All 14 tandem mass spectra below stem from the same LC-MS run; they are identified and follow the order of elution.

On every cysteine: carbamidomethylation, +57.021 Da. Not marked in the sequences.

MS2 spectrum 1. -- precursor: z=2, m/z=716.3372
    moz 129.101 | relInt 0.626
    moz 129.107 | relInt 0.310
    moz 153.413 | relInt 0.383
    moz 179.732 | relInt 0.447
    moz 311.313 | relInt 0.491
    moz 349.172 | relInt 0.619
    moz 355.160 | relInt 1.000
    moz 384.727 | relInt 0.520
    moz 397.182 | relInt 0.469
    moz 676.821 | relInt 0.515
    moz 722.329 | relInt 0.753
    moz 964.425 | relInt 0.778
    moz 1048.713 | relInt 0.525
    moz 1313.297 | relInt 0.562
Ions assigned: y1-H2O 129.101, y3 349.172, b3 355.160, y7 722.329, y9 964.425
Possible peptides:
#1 (pyro)-QKDLNQSQASSDK: highly likely
Monoisotopic mass: 1430.6638 Da | Bonds covered: 4 of 12 | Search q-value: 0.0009 | Protein: Efflux transporter, RND family, MFP subunit (Fjoh_4463, A5FBF0) | Residues: 149-161

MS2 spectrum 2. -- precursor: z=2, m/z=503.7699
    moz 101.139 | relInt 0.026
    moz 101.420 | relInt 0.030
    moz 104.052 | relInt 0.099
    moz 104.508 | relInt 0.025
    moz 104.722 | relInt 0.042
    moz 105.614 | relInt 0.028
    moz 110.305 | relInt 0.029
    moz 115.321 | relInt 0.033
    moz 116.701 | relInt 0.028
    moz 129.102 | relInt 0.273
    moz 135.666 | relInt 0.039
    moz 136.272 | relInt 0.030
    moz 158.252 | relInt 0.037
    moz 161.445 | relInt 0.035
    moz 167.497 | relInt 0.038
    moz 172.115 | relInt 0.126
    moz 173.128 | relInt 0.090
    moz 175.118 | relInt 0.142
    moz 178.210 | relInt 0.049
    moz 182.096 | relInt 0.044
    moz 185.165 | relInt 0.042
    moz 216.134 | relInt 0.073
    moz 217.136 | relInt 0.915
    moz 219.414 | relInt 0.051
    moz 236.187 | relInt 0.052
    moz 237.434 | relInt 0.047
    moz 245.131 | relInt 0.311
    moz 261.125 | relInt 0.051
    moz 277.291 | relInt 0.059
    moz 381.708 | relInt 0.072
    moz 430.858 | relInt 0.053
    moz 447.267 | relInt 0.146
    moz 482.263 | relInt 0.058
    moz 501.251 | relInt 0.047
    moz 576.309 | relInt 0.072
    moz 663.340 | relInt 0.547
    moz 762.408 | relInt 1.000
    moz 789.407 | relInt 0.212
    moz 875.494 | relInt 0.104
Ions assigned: immonium M 104.052, y1 175.118, a2 217.136, b2 245.131, y7^2 381.708, y4 447.267, y5 576.309, y6 663.340, y7 762.408, y8 875.494
Possible peptides:
#1 MIVSESGKR: almost certain
Monoisotopic mass: 1005.5277 Da | Bonds covered: 6 of 8 | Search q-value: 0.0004 | Protein: Chloramphenicol acetyltransferase (Fjoh_0863, A5FLL8) | Residues: 170-178

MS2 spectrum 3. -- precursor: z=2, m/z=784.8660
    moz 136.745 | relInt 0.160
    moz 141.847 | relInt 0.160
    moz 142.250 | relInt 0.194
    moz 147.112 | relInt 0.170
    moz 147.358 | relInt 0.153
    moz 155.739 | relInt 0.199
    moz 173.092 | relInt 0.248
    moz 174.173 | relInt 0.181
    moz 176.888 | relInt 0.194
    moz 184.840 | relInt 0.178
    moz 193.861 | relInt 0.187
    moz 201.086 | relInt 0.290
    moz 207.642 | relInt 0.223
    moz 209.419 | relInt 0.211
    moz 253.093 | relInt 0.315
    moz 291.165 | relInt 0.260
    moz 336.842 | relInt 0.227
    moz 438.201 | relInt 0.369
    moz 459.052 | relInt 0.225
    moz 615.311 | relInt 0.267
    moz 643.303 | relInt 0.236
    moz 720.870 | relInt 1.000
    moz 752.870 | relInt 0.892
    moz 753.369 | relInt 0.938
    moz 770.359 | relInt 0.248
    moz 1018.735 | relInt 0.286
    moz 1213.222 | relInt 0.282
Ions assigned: y1 147.112, a2 173.092, b2 201.086, y3 291.165, y4 438.201, a6 615.311, b6 643.303, p-CH4SO^2 752.870, p-CH4SO^2 13C 753.369
Possible peptides:
#1 AEGQEKEVM(ox)LM(ox)GSK: highly likely
Monoisotopic mass: 1567.7222 Da | Bonds covered: 5 of 13 | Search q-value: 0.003 | Protein: Cytochrome c assembly protein (Fjoh_2951, A5FFP0) | Residues: 313-326

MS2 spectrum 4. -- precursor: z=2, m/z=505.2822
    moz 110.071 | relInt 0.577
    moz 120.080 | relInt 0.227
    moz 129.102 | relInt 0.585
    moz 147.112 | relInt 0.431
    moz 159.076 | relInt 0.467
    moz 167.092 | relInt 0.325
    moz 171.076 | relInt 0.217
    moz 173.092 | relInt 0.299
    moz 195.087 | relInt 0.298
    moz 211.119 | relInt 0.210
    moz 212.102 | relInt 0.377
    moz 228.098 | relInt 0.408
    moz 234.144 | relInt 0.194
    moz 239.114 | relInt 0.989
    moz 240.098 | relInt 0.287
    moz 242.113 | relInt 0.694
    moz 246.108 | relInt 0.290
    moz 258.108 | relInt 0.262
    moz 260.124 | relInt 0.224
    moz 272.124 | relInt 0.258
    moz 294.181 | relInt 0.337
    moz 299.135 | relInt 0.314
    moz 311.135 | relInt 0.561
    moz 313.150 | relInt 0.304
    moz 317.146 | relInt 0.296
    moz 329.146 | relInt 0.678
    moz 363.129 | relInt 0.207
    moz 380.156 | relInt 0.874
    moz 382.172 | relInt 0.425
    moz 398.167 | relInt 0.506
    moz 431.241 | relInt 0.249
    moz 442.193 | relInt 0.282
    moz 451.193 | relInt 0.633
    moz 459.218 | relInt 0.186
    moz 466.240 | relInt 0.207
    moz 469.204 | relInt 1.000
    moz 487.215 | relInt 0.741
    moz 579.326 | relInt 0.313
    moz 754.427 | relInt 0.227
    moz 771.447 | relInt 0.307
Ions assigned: immonium H 110.071, immonium F 120.080, y1-H2O 129.102, y1 147.112, a2 211.119, b2 239.114, y2 294.181, y3 431.241, b4 466.240, b5 579.326, y6-NH3 754.427, y6 771.447
Possible peptides:
#1 THQVIHFK: almost certain
Monoisotopic mass: 1008.5505 Da | Bonds covered: 5 of 7 | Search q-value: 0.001 | Protein: Transcriptional regulator, HxlR family (Fjoh_3989, A5FCR9) | Residues: 45-52

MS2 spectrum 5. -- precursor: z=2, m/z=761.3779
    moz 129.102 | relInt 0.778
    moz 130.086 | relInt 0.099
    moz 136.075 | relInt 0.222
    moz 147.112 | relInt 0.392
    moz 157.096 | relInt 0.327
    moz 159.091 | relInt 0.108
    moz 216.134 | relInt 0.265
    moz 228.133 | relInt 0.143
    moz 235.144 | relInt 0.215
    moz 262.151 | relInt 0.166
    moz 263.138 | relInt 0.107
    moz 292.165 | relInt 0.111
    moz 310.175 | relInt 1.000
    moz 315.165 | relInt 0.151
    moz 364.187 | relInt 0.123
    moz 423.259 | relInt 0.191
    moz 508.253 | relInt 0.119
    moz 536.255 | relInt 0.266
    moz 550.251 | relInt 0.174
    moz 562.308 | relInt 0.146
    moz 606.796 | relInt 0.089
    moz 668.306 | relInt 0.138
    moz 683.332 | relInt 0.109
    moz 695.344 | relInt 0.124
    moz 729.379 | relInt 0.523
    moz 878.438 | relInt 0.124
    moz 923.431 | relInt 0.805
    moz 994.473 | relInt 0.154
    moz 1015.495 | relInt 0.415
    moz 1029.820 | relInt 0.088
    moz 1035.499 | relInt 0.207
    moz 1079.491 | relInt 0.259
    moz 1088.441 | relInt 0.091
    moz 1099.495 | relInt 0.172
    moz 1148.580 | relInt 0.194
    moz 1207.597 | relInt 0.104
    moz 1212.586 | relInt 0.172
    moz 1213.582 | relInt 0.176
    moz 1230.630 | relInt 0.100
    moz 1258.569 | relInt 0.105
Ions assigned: a2 129.102, y1-NH3 130.086, immonium Y 136.075, y1 147.112, b2 157.096, immonium W 159.091, int(SK) 216.134, b3 228.133, y2-H2O 292.165, y2 310.175, b4 315.165, y3 423.259, b10^2 550.251, b6-H2O 562.308, b11^2 606.796, y11^2 683.332, b7 695.344, p-CH4SO^2 729.379, y7-CH4SO 878.438, y8-CH4SO 1015.495, b10-CH4SO 1035.499, y8 1079.491, b10 1099.495, b11-CH4SO 1148.580, y9 1207.597, b11 1212.586, b11 13C 1213.582
Possible peptides:
#1 GVASKHDM(ox)AWIYK: almost certain
Monoisotopic mass: 1520.7446 Da | Bonds covered: 8 of 12 | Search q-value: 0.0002 | Protein: Cytochrome c, class I (Fjoh_1634, A5FJF1) | Residues: 81-93

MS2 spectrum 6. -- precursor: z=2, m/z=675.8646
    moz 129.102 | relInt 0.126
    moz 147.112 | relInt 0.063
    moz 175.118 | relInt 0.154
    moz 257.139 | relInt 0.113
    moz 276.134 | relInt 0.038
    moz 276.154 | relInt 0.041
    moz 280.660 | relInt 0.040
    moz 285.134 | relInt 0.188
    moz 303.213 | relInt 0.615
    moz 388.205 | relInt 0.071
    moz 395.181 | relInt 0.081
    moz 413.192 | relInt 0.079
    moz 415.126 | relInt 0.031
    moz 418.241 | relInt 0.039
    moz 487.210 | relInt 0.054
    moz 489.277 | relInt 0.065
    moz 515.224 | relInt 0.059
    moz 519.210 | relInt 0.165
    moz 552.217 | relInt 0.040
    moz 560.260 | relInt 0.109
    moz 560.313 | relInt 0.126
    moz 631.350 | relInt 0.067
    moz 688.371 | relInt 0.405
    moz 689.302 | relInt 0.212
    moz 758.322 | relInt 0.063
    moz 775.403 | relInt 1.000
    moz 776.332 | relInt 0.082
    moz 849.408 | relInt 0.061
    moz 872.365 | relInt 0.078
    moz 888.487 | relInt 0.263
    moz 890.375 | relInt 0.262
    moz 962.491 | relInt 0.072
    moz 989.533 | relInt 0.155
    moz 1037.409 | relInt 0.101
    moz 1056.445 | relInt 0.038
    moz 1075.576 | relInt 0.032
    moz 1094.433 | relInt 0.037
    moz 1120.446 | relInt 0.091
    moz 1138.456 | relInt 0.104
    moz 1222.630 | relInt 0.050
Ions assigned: y1-H2O 129.102, y1 147.112, y2 276.154, b8 849.408, b9 962.491, b10 1075.576, y11 1222.630
Possible peptides:
#1 KGETYNGVLLEK: highly likely
Monoisotopic mass: 1349.7191 Da | Bonds covered: 5 of 11 | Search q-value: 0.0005 | Protein: Surface antigen (D15) (Fjoh_1690, A5FJ90) | Residues: 310-321
Further peaks fit a co-eluting peptide: HFQFESNM(ox)TLSGAAADKR, charge 3, m/z 675.98; its peaks: y1 175.118, b2 285.134, y2 303.213, b3 413.192, y3 418.241, y4 489.277, b4 560.260, y5 560.313, y6 631.350, y7 688.371, b5 689.302, y8 775.403, b6 776.332, y9 888.487, b7 890.375, y10 989.533, b8 1037.409, b9 1138.456

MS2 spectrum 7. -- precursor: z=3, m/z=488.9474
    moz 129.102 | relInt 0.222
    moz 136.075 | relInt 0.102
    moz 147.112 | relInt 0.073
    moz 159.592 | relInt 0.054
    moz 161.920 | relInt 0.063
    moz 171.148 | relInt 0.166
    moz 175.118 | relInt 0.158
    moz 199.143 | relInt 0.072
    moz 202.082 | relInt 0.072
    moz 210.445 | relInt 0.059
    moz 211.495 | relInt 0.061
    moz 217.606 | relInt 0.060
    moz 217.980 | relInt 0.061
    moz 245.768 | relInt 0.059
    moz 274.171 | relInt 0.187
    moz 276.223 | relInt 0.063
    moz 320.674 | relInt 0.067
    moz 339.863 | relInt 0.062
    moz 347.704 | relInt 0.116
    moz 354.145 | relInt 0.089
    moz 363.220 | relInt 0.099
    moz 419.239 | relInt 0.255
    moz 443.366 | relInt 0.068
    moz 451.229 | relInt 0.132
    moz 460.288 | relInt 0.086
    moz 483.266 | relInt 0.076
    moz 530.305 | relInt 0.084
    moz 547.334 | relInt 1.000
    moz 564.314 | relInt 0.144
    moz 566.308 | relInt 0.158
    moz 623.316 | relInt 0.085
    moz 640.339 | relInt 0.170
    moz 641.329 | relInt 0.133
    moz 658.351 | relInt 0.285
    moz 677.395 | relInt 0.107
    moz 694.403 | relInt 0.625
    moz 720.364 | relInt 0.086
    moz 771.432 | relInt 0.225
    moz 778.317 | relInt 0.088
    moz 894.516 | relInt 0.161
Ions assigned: y1-H2O 129.102, y1 147.112, int(SN) 202.082, y4^2 274.171, b6-H2O^2 320.674, y5^2 347.704, y4-NH3 530.305, y4 547.334, b6-H2O 640.339, b6-NH3 641.329, b6 658.351, y5 694.403, b7 771.432, y7 894.516
Possible peptides:
#1 KSNIQSIFPFRK: highly likely
Monoisotopic mass: 1463.8249 Da | Bonds covered: 5 of 11 | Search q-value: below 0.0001 | Protein: Phosphoadenosine phosphosulfate reductase (Fjoh_3011, A5FFI6) | Residues: 131-142

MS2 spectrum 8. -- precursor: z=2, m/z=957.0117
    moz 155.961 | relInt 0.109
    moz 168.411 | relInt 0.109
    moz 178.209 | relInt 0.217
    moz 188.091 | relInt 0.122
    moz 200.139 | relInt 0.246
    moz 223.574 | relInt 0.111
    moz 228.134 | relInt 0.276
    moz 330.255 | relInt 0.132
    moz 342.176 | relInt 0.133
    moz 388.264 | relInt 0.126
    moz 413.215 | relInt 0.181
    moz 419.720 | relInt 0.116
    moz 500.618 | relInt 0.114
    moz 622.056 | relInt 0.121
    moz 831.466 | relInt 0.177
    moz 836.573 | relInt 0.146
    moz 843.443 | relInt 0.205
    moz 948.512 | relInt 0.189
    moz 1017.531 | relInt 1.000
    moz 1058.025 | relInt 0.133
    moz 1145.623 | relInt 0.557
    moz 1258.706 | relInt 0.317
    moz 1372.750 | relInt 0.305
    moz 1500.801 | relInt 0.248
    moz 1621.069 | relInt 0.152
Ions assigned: a2 200.139, b2 228.134, b3 342.176, b4 413.215, y8 831.466, y16^2 843.443, y10 1017.531, y11 1145.623, y12 1258.706, y13 1372.750, y14 1500.801
Possible peptides:
#1 NINAQNLKGESALTNAVR: highly likely
Monoisotopic mass: 1912.0126 Da | Bonds covered: 8 of 17 | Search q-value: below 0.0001 | Protein: Ankyrin (Fjoh_4067, A5FCJ6) | Residues: 319-336

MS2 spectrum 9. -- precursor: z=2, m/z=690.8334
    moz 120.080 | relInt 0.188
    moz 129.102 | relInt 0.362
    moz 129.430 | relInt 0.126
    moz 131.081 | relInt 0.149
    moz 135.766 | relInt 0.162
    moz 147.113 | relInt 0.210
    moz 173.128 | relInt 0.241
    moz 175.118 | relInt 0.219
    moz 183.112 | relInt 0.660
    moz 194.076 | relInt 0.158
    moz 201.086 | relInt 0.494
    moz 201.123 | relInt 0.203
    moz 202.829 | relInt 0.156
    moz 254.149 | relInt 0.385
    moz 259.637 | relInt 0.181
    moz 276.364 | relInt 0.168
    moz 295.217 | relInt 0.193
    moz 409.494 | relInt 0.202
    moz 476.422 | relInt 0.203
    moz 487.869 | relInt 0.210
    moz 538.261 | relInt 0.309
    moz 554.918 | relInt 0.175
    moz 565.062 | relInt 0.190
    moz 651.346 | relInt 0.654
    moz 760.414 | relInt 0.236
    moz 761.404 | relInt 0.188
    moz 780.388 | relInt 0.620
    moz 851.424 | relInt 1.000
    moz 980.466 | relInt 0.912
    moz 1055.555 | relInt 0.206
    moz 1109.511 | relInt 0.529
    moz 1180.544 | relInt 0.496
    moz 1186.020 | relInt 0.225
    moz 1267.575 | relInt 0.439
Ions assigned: a2 173.128, y1 175.118, b2-H2O 183.112, int(AE) 201.086, b2 201.123, b3-H2O 254.149, y4 538.261, y5 651.346, y6 780.388, y7 851.424, y8 980.466, y9 1109.511, y10 1180.544, y11 1267.575
Possible peptides:
#1 LSAEEAEIEYAR: almost certain
Monoisotopic mass: 1379.6569 Da | Bonds covered: 9 of 11 | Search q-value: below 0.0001 | Protein: Trigger factor, N-terminal domain protein (Fjoh_1701, A5FJ86) | Residues: 324-335

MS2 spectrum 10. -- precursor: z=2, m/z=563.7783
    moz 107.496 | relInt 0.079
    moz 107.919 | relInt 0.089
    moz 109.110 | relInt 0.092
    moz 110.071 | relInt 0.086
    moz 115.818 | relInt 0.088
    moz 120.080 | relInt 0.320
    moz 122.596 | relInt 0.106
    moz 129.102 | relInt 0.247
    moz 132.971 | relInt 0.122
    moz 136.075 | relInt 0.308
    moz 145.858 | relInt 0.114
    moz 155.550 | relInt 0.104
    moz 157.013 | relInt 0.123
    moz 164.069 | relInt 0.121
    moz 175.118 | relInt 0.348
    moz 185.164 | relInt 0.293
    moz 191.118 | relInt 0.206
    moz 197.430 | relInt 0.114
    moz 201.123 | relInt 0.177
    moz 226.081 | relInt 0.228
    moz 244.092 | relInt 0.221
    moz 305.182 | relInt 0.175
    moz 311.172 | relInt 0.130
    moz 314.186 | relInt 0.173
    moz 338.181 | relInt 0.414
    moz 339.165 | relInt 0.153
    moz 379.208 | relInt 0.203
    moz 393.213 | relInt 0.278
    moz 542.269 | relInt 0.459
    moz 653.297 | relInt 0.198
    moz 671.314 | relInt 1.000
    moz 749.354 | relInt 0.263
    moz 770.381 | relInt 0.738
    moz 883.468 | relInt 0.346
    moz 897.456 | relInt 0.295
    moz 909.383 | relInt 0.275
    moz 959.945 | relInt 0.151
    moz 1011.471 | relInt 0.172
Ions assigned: immonium F 120.080, immonium Y 136.075, y1 175.118, b2-H2O 226.081, b2 244.092, b3-H2O 339.165, y3 379.208, y4 542.269, y5-H2O 653.297, y5 671.314, y6 770.381, y7 883.468
Possible peptides:
#1 ENLVEYGFR: almost certain
Monoisotopic mass: 1125.5455 Da | Bonds covered: 6 of 8 | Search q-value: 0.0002 | Protein: UvrABC system protein B (uvrB, A5FHX1) | Residues: 357-365

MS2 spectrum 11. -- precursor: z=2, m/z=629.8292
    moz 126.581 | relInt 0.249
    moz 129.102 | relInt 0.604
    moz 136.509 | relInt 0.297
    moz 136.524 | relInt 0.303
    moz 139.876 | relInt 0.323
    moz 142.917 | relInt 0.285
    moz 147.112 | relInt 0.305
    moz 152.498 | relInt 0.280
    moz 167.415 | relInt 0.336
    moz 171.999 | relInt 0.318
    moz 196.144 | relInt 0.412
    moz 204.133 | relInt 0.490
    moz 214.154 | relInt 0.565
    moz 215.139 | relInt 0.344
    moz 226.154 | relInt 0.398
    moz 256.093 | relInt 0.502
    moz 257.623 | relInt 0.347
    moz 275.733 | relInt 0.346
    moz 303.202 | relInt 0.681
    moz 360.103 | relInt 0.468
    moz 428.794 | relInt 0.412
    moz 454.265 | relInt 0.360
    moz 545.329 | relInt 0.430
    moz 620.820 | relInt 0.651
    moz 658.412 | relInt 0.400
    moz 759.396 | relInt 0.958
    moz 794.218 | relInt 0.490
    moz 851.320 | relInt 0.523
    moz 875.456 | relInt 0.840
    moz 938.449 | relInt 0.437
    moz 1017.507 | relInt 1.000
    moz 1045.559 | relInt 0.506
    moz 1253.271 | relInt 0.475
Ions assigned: y1-H2O 129.102, y1 147.112, y2 204.133, a2 214.154, y3 303.202, int(DDE) 360.103, y5 545.329, p-H2O^2 620.820, y6 658.412, b8-H2O 938.449, y9 1017.507
Possible peptides:
#1 QIDDEIIEVGK: almost certain
Monoisotopic mass: 1257.6452 Da | Bonds covered: 6 of 10 | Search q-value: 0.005 | Protein: Ribonuclease Y (rny, A5FNQ7) | Residues: 293-303

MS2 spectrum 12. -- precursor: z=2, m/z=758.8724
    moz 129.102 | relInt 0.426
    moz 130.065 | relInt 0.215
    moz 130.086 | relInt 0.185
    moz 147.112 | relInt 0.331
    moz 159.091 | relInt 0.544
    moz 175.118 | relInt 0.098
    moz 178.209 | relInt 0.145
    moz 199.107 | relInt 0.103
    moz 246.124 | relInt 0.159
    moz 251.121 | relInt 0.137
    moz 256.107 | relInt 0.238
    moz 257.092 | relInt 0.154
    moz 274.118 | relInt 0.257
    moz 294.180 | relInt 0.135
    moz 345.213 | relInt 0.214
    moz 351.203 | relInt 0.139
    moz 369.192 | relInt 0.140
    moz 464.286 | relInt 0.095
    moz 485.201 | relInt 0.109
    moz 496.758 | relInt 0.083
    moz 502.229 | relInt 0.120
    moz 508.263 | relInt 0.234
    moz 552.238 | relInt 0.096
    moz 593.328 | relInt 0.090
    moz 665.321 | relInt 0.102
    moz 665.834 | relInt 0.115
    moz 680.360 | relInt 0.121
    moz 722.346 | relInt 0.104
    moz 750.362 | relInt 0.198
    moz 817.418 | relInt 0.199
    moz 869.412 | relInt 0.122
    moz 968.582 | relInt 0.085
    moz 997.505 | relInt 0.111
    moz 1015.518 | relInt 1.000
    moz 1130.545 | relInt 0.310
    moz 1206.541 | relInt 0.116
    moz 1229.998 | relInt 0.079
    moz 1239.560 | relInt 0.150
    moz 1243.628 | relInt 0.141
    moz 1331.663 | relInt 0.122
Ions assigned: y1-H2O 129.102, y1-NH3 130.086, y1 147.112, immonium W 159.091, int(PT) 199.107, a2 246.124, b2-H2O 256.107, b2 274.118, y2 294.180, y3 351.203, b3-H2O 369.192, y4 464.286, b4 502.229, y9^2 508.263, int(PTHSE) 552.238, y5 593.328, int(PTHSEI) 665.321, y12^2 665.834, y6 680.360, p-NH3^2 750.362, y7 817.418, y9-H2O 997.505, y9 1015.518, y10 1130.545, y11 1243.628
Possible peptides:
#1 WSIDPTHSEIGFK: almost certain
Monoisotopic mass: 1515.7358 Da | Bonds covered: 11 of 12 | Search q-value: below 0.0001 | Protein: YceI family protein (Fjoh_1733, A5FJ57) | Residues: 6-18

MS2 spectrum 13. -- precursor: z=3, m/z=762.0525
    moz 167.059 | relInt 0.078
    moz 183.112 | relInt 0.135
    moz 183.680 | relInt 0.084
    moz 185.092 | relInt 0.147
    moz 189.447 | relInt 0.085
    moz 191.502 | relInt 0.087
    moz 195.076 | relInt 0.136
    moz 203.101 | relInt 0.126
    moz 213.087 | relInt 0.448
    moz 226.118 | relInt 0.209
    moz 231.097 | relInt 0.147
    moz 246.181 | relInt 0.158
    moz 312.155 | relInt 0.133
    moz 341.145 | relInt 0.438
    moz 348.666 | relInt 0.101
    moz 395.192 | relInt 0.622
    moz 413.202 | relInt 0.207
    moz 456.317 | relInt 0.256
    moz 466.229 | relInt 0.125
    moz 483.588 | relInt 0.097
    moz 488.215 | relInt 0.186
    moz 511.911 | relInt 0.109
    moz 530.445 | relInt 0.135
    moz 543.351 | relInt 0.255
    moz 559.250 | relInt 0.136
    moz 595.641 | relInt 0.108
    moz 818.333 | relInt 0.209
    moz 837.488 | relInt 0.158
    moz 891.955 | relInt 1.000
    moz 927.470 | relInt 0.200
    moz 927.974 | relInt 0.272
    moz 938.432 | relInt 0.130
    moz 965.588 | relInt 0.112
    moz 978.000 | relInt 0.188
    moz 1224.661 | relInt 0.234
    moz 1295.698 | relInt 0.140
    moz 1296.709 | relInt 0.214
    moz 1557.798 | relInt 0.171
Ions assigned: int(SP) 185.092, a2 203.101, b2-H2O 213.087, int(PQ) 226.118, b2 231.097, y2 246.181, b3-H2O 312.155, int(PQD) 341.145, b4-H2O 413.202, y4 456.317, int(PQDF) 488.215, y5 543.351, int(PQDFA) 559.250, y7 837.488, y16^2 891.955, y17^2 927.470, y17^2 13C 927.974, y8 965.588, y18^2 978.000, y11 1224.661, y12 1295.698, y12 13C 1296.709, y14 1557.798
Possible peptides:
#1 ETVTAPQDFAGSDKFFSPLVK: almost certain
Monoisotopic mass: 2283.1423 Da | Bonds covered: 12 of 20 | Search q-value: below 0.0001 | Protein: Dihydrolipoamide acetyltransferase component of pyruvate dehydrogenase complex (Fjoh_4988, A5F9X8) | Residues: 111-131

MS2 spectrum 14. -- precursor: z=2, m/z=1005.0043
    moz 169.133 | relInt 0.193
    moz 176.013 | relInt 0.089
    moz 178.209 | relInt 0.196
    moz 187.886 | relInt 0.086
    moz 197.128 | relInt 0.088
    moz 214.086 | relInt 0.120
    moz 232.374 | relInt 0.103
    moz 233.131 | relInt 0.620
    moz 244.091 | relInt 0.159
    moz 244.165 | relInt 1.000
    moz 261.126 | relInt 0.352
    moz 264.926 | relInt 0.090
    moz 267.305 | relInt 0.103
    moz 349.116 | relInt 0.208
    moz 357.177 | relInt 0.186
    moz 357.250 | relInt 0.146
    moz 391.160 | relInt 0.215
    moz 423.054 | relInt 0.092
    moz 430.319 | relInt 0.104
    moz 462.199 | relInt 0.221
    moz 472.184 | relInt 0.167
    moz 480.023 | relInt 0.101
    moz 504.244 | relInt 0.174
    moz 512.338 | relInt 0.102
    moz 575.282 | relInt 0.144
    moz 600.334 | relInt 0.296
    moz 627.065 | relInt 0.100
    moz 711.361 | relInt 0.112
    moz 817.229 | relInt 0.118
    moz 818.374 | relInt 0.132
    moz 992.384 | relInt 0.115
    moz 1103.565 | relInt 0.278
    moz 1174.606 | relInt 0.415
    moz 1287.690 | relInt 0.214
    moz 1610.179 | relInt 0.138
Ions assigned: b2-CH4SO 197.128, a2 233.131, int(NE) 244.091, y2 244.165, b2 261.126, int(NSM(ox)) 349.116, int(INE) 357.177, y3 357.250, int(NEF) 391.160, b4 462.199, int(NEFI) 504.244, y5 600.334, b7-NH3 818.374, y9 1103.565, y10 1174.606, y11 1287.690
Possible peptides:
#1 M(ox)INSM(ox)LLANEFINELPK: almost certain
Monoisotopic mass: 2008.0009 Da | Bonds covered: 8 of 16 | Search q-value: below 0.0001 | Protein: Peptidase T (pepT, A5FHU2) | Residues: 233-249

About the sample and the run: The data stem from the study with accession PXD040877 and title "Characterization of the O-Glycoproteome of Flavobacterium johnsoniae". The sample was taken from Flavobacterium johnsoniae UW101. Protease: trypsin. Instrument for these spectra: Orbitrap Fusion Lumos.